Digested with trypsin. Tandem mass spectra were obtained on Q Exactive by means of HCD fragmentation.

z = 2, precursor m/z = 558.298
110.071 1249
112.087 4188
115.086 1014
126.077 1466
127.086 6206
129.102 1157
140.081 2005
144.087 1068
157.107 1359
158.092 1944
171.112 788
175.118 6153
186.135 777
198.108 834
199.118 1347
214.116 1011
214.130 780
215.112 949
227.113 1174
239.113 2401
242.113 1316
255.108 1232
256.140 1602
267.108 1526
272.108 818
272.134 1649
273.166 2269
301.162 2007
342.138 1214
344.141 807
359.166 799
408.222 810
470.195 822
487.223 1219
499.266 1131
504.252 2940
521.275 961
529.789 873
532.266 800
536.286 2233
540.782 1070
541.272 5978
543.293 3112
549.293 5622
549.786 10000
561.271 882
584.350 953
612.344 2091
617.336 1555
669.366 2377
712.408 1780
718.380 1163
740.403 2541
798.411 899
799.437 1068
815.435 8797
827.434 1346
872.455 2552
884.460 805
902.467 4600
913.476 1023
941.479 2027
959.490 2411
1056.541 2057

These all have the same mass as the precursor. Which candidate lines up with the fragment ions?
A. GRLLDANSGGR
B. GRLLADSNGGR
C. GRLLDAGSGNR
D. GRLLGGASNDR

Candidate A. Matched b and y ions stand at 9 for A, 7 for B, 7 for C and 6 for D.

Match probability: 0.99
Explained peaks:
112.087	R-NH3 immonium
157.107	y(1)-H2O
158.092	y(1)-NH3
175.118	y(1)
186.135	a(2)
214.130	b(2)
215.112	y(2)-NH3
272.134	y(3)-NH3
359.166	y(4)-NH3
521.275	y(10)-NH3(2+)
529.789	y(10)(2+)
549.293	prec-H2O(2+)
549.786	prec-NH3(2+)
561.271	y(6)
712.408	a(7)
740.403	b(7)
799.437	a(8)
827.434	b(8)
884.460	b(9)
902.467	y(9)
913.476	a(10)
941.479	b(10)